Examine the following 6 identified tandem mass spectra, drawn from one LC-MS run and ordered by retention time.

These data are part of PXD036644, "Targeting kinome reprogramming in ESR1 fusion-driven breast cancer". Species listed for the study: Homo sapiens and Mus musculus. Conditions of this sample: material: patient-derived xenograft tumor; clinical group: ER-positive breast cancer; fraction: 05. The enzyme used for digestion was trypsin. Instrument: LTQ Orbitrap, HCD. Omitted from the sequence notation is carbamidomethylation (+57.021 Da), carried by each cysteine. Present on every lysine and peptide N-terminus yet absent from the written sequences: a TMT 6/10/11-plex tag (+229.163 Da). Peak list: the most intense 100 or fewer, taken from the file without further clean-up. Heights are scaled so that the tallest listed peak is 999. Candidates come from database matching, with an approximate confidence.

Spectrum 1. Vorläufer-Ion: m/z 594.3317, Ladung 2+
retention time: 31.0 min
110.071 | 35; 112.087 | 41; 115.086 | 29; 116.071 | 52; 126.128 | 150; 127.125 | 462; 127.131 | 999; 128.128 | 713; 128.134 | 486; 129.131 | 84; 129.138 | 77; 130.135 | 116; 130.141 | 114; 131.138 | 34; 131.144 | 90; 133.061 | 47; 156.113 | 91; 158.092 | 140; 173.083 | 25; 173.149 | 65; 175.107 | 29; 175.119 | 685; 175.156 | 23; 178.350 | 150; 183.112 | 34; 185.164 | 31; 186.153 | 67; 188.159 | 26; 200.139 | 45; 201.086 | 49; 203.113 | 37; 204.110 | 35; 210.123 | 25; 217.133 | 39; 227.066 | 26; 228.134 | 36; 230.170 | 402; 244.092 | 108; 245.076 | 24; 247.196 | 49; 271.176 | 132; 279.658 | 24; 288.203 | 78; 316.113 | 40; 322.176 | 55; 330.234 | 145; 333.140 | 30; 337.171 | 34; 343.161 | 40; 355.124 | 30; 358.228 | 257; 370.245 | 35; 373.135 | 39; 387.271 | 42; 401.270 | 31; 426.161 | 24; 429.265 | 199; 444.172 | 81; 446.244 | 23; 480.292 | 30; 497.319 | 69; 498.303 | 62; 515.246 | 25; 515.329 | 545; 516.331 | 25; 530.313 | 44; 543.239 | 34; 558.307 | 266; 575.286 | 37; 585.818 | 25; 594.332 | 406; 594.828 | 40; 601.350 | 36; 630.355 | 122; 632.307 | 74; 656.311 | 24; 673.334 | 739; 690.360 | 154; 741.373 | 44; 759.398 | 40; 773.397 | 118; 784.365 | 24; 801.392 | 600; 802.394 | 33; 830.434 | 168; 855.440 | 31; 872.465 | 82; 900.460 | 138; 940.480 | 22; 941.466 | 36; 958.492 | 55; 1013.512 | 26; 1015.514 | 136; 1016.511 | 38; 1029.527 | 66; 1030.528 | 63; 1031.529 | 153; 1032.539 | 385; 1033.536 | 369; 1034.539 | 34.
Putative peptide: QAEDQVLR
Estimated confidence: confident, 99%
Mods: only the fixed ones
Neutral mass: 1186.649 Da
Matched peaks: 112.087 [R-NH3 immonium]; 126.128 [reporter]; 127.125 [reporter]; 127.131 [reporter]; 128.128 [reporter]; 128.134 [reporter]; 129.131 [reporter]; 129.138 [reporter]; 130.135 [reporter]; 130.141 [reporter]; 131.138 [reporter]; 131.144 [reporter]; 158.092 [y1-NH3]; 175.119 [y1]; 200.139 [internal QV-CO]; 201.086 [internal AE]; 227.066 [internal ED-H2O]; 228.134 [internal QV]; 230.170 [whole tag]; 244.092 [internal DQ]; 245.076 [internal ED]; 271.176 [y2-NH3]; 288.203 [y2]; 316.113 [internal AED]; 330.234 [a1]; 343.161 [internal DQV]; 355.124 [internal EDQ-H2O]; 358.228 [b1]; 370.245 [y3-NH3]; 373.135 [internal EDQ]; 387.271 [y3]; 401.270 [a2]; 429.265 [b2]; 444.172 [internal AEDQ]; 497.319 [y4-H2O]; 498.303 [y4-NH3]; 515.329 [y4]; 516.331 [y4 isotope]; 530.313 [a3]; 558.307 [b3]; 585.818 [precursor-NH3++]; 594.332 [precursor++]; 594.828 [precursor++ isotope]; 630.355 [y5]; 656.311 [b4-NH3]; 673.334 [b4]; 759.398 [y6]; 773.397 [a5]; 784.365 [b5-NH3]; 801.392 [b5]; 802.394 [b5 isotope]; 830.434 [y7]; 872.465 [a6]; 900.460 [b6]

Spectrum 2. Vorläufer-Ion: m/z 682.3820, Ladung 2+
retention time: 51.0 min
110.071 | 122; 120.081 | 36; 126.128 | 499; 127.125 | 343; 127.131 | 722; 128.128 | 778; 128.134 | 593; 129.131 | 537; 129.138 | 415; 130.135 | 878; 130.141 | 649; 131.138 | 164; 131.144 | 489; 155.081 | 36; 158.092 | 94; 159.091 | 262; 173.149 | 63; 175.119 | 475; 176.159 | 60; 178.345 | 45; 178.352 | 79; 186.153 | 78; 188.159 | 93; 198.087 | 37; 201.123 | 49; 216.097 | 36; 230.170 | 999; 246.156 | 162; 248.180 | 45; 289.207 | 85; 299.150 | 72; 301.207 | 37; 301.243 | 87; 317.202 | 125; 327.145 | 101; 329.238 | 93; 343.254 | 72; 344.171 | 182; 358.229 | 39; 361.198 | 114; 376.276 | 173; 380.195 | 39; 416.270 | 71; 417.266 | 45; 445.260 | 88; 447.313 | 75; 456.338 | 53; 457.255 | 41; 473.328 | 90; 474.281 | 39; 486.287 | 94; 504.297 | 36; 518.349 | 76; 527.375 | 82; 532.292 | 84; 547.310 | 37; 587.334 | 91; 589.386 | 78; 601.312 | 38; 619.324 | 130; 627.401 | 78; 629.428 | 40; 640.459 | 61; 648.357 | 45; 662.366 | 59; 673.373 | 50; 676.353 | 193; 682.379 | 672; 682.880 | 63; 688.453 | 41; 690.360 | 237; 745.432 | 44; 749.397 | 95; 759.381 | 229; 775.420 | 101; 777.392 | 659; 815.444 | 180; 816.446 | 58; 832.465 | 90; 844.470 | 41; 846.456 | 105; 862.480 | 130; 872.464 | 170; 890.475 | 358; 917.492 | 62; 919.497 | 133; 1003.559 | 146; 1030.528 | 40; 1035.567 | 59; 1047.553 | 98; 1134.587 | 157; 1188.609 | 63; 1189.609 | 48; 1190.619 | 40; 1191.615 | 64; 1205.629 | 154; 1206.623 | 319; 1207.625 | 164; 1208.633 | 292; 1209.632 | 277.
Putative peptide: SQSSASLIWR
Estimated confidence: confident, 99%
Mods: only the fixed ones
Neutral mass: 1362.749 Da
Matched peaks: 126.128 [reporter]; 127.125 [reporter]; 127.131 [reporter]; 128.128 [reporter]; 128.134 [reporter]; 129.131 [reporter]; 129.138 [reporter]; 130.135 [reporter]; 130.141 [reporter]; 131.138 [reporter]; 131.144 [reporter]; 158.092 [y1-NH3]; 159.091 [W immonium]; 175.119 [y1]; 198.087 [internal QS-H2O]; 201.123 [internal SL]; 216.097 [internal QS]; 230.170 [whole tag]; 289.207 [a1]; 317.202 [b1]; 344.171 [y2-NH3]; 361.198 [y2]; 417.266 [a2]; 445.260 [b2]; 457.255 [y3-NH3]; 474.281 [y3]; 504.297 [a3]; 532.292 [b3]; 601.312 [b4-H2O]; 619.324 [b4]; 662.366 [a5]; 673.373 [precursor-H2O++]; 682.379 [precursor++]; 682.880 [precursor++ isotope]; 690.360 [b5]; 745.432 [y6]; 749.397 [a6]; 759.381 [b6-H2O]; 777.392 [b6]; 815.444 [y7-NH3]; 816.446 [y7-NH3 isotope]; 832.465 [y7]; 862.480 [a7]; 872.464 [b7-H2O]; 890.475 [b7]; 919.497 [y8]; 1003.559 [b8]; 1030.528 [y9-NH3]; 1047.553 [y9]

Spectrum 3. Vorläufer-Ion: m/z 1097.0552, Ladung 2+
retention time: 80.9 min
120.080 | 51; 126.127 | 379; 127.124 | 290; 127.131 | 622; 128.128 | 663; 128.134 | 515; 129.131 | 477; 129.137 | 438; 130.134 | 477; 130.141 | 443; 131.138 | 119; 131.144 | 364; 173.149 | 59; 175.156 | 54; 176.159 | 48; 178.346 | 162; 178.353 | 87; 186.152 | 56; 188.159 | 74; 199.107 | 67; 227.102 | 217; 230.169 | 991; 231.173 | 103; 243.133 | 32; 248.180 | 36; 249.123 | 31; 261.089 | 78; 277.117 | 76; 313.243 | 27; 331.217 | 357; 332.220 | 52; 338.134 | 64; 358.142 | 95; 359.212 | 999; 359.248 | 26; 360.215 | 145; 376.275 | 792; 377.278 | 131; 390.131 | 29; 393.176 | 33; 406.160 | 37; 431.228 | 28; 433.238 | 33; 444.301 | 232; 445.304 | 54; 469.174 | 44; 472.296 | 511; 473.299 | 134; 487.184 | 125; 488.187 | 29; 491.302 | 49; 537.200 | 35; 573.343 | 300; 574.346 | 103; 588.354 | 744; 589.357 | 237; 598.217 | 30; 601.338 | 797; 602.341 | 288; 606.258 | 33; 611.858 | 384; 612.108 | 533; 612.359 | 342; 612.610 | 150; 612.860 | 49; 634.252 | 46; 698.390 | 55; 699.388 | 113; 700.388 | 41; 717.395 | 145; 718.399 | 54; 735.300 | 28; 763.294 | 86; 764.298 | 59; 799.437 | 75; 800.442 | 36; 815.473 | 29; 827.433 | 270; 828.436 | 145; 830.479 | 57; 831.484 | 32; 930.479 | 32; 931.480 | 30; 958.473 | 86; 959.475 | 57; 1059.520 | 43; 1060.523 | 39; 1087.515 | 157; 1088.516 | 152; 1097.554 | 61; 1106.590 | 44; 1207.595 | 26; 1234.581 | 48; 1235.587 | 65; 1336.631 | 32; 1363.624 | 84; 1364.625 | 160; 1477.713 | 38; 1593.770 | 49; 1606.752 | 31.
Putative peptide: ELEPEMEFEIEPDK
Estimated confidence: confident, 99%
Mods: only the fixed ones
Neutral mass: 2192.096 Da
Matched peaks: 120.080 [F immonium]; 126.127 [reporter]; 127.124 [reporter]; 127.131 [reporter]; 128.128 [reporter]; 128.134 [reporter]; 129.131 [reporter]; 129.137 [reporter]; 130.134 [reporter]; 130.141 [reporter]; 131.138 [reporter]; 131.144 [reporter]; 199.107 [internal EP-CO]; 227.102 [internal EP]; 230.169 [whole tag]; 231.173 [whole tag isotope]; 243.133 [internal LE]; 249.123 [internal EF-CO]; 261.089 [internal EM]; 277.117 [internal EF]; 331.217 [a1]; 332.220 [a1 isotope]; 358.142 [internal PEM]; 359.212 [b1]; 359.248 [y1-NH3]; 360.215 [b1 isotope]; 376.275 [y1]; 377.278 [y1 isotope]; 390.131 [internal EME]; 406.160 [internal EFE]; 444.301 [a2]; 445.304 [a2 isotope]; 472.296 [b2]; 473.299 [b2 isotope]; 487.184 [internal EPEM]; 488.187 [internal EPEM isotope]; 491.302 [y2]; 537.200 [internal EMEF]; 573.343 [a3]; 574.346 [a3 isotope]; 588.354 [y3]; 589.357 [y3 isotope]; 601.338 [b3]; 602.341 [b3 isotope]; 634.252 [internal PEMEF]; 698.390 [b4]; 699.388 [y4-H2O]; 700.388 [y4-H2O isotope]; 717.395 [y4]; 718.399 [y4 isotope]; 763.294 [internal PEMEFE]; 764.298 [internal PEMEFE isotope]; 799.437 [a5]; 800.442 [a5 isotope]; 827.433 [b5]; 828.436 [b5 isotope]; 830.479 [y5]; 831.484 [y5 isotope]; 930.479 [a6]; 931.480 [a6 isotope]; 958.473 [b6]; 959.475 [b6 isotope]; 1059.520 [a7]; 1060.523 [a7 isotope]; 1087.515 [b7]; 1088.516 [b7 isotope]; 1106.590 [y7]; 1234.581 [b8]; 1235.587 [b8 isotope]; 1363.624 [b9]; 1477.713 [y10-H2O]

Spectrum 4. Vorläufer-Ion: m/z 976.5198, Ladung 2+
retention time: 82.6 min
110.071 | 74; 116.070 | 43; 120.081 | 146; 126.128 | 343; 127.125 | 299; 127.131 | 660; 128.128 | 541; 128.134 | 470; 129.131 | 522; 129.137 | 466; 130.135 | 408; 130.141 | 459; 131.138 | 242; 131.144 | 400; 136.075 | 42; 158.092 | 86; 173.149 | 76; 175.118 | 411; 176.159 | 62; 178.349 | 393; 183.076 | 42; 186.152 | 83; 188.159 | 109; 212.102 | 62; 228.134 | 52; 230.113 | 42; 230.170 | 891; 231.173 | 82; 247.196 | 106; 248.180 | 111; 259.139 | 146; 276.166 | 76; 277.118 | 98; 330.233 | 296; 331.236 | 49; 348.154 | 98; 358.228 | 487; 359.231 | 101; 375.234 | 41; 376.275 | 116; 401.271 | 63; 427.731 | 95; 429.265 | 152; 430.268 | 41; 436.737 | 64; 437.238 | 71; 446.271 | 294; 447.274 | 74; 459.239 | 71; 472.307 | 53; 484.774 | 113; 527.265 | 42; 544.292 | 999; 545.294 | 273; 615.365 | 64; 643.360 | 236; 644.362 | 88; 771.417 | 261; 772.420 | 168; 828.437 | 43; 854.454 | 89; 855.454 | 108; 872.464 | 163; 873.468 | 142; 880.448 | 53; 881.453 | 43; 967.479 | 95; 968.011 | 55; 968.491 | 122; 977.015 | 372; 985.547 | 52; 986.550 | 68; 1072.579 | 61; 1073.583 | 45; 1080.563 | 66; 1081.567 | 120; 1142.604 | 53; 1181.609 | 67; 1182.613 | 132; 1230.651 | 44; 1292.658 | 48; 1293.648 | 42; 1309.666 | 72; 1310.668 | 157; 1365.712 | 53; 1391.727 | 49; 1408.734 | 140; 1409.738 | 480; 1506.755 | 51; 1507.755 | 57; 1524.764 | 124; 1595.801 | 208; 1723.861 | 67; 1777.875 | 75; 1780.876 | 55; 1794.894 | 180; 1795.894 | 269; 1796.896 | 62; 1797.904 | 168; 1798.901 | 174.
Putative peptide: QADVQTLSSAFEAVTR
Estimated confidence: confident, 99%
Mods: only the fixed ones
Neutral mass: 1951.025 Da
Matched peaks: 120.081 [F immonium]; 126.128 [reporter]; 127.125 [reporter]; 127.131 [reporter]; 128.128 [reporter]; 128.134 [reporter]; 129.131 [reporter]; 129.137 [reporter]; 130.135 [reporter]; 130.141 [reporter]; 131.138 [reporter]; 131.144 [reporter]; 158.092 [y1-NH3]; 175.118 [y1]; 212.102 [internal QT-H2O]; 228.134 [internal VQ]; 230.113 [internal QT]; 230.170 [whole tag]; 231.173 [whole tag isotope]; 259.139 [y2-NH3]; 276.166 [y2]; 277.118 [internal FE]; 330.233 [a1]; 331.236 [a1 isotope]; 348.154 [internal AFE]; 358.228 [b1]; 359.231 [b1 isotope]; 375.234 [y3]; 401.271 [a2]; 429.265 [b2]; 430.268 [b2 isotope]; 446.271 [y4]; 447.274 [y4 isotope]; 527.265 [b3-NH3]; 544.292 [b3]; 545.294 [b3 isotope]; 615.365 [a4]; 643.360 [b4]; 644.362 [b4 isotope]; 771.417 [b5]; 772.420 [b5 isotope]; 854.454 [b6-H2O]; 872.464 [b6]; 873.468 [b6 isotope]; 880.448 [y8]; 881.453 [y8 isotope]; 967.479 [y9]; 968.011 [precursor-NH3++]; 985.547 [b7]; 1072.579 [b8]; 1073.583 [b8 isotope]; 1080.563 [y10]; 1181.609 [y11]; 1230.651 [b10]; 1309.666 [y12]; 1408.734 [y13]; 1506.755 [b12]; 1507.755 [b12 isotope]

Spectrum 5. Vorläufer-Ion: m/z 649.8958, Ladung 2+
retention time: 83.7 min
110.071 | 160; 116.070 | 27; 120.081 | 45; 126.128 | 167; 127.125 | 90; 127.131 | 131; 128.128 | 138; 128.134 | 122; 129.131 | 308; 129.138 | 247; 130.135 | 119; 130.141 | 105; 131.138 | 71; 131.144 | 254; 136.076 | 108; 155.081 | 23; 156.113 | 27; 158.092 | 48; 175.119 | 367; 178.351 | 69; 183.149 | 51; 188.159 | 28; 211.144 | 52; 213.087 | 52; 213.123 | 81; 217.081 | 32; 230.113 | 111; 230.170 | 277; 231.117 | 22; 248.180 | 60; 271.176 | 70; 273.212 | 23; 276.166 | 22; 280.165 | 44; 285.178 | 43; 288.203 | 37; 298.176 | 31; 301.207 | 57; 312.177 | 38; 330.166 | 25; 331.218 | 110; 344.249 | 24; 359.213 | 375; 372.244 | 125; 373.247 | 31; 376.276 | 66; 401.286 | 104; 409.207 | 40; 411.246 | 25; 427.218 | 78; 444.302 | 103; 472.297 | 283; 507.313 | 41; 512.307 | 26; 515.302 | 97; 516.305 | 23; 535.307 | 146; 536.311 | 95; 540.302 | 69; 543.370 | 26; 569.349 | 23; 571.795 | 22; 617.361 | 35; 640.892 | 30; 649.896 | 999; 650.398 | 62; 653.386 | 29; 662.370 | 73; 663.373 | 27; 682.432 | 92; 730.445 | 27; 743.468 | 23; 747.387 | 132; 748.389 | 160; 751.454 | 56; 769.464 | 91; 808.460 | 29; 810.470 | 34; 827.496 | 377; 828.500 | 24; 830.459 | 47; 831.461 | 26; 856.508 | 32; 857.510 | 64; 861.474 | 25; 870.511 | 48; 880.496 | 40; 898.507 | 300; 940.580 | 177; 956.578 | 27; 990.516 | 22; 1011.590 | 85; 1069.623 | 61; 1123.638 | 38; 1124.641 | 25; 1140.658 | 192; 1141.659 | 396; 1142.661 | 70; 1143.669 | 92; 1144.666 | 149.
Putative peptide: EIPLSEILR
Estimated confidence: confident, 99%
Mods: only the fixed ones
Neutral mass: 1297.777 Da
Matched peaks: 126.128 [reporter]; 127.125 [reporter]; 127.131 [reporter]; 128.128 [reporter]; 128.134 [reporter]; 129.131 [reporter]; 129.138 [reporter]; 130.135 [reporter]; 130.141 [reporter]; 131.138 [reporter]; 131.144 [reporter]; 158.092 [y1-NH3]; 175.119 [y1]; 183.149 [internal IP-CO]; 211.144 [internal IP]; 217.081 [internal SE]; 230.170 [whole tag]; 271.176 [y2-NH3]; 280.165 [internal PLS-H2O]; 288.203 [y2]; 298.176 [internal PLS]; 330.166 [internal LSE]; 331.218 [a1]; 359.213 [b1]; 401.286 [y3]; 427.218 [internal PLSE]; 444.302 [a2]; 472.297 [b2]; 540.302 [internal PLSEI]; 569.349 [b3]; 617.361 [y5]; 640.892 [precursor-H2O++]; 649.896 [precursor++]; 650.398 [precursor++ isotope]; 653.386 [internal PLSEIL]; 682.432 [b4]; 730.445 [y6]; 751.454 [b5-H2O]; 769.464 [b5]; 810.470 [y7-NH3]; 827.496 [y7]; 828.500 [y7 isotope]; 870.511 [a6]; 880.496 [b6-H2O]; 898.507 [b6]; 940.580 [y8]; 1011.590 [b7]

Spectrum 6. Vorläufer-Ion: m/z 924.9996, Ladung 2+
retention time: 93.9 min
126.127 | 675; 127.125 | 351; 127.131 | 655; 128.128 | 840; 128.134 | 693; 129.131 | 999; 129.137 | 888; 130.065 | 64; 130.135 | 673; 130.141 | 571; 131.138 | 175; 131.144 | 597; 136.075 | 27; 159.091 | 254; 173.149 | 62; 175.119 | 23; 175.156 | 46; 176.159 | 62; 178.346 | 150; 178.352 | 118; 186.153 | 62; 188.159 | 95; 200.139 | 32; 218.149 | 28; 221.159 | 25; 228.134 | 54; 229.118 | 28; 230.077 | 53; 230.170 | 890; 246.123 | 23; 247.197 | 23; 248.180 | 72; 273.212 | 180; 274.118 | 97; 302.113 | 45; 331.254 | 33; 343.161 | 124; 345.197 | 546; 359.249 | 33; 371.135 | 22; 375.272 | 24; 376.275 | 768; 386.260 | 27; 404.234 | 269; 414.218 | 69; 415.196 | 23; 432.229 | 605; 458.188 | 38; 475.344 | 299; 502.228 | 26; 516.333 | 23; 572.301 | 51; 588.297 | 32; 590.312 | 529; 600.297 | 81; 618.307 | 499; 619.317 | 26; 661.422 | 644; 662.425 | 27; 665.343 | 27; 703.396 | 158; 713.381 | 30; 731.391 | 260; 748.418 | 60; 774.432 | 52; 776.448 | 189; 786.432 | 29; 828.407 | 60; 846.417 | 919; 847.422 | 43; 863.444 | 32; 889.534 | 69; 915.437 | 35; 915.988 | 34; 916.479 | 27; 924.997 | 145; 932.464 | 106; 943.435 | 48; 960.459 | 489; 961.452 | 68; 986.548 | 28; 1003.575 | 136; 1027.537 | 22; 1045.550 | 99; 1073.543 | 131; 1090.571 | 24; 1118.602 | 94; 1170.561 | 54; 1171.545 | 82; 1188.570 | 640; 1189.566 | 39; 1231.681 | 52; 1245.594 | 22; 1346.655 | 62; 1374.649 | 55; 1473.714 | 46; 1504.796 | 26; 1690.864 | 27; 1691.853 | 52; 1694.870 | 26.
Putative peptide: DSWLDNIDWVK
Estimated confidence: confident, 99%
Mods: only the fixed ones
Neutral mass: 1847.985 Da
Matched peaks: 126.127 [reporter]; 127.125 [reporter]; 127.131 [reporter]; 128.128 [reporter]; 128.134 [reporter]; 129.131 [reporter]; 129.137 [reporter]; 130.135 [reporter]; 130.141 [reporter]; 131.138 [reporter]; 131.144 [reporter]; 159.091 [W immonium]; 200.139 [internal NI-CO]; 228.134 [internal NI]; 229.118 [internal LD]; 230.077 [internal DN]; 230.170 [whole tag]; 246.123 [internal SW-CO]; 274.118 [internal SW]; 302.113 [internal DW]; 343.161 [internal LDN]; 345.197 [b1]; 359.249 [y1-NH3]; 376.275 [y1]; 404.234 [a2]; 414.218 [b2-H2O]; 415.196 [internal WLD]; 432.229 [b2]; 458.188 [internal DNID]; 475.344 [y2]; 502.228 [internal SWLD]; 590.312 [a3]; 600.297 [b3-H2O]; 618.307 [b3]; 661.422 [y3]; 662.425 [y3 isotope]; 703.396 [a4]; 713.381 [b4-H2O]; 731.391 [b4]; 776.448 [y4]; 828.407 [b5-H2O]; 846.417 [b5]; 847.422 [b5 isotope]; 889.534 [y5]; 915.988 [precursor-H2O++]; 924.997 [precursor++]; 932.464 [a6]; 943.435 [b6-NH3]; 960.459 [b6]; 986.548 [y6-NH3]; 1003.575 [y6]; 1045.550 [a7]; 1073.543 [b7]; 1118.602 [y7]; 1170.561 [b8-H2O]; 1171.545 [b8-NH3]; 1188.570 [b8]; 1189.566 [b8 isotope]; 1231.681 [y8]; 1346.655 [a9]; 1374.649 [b9]; 1473.714 [b10]; 1504.796 [y10]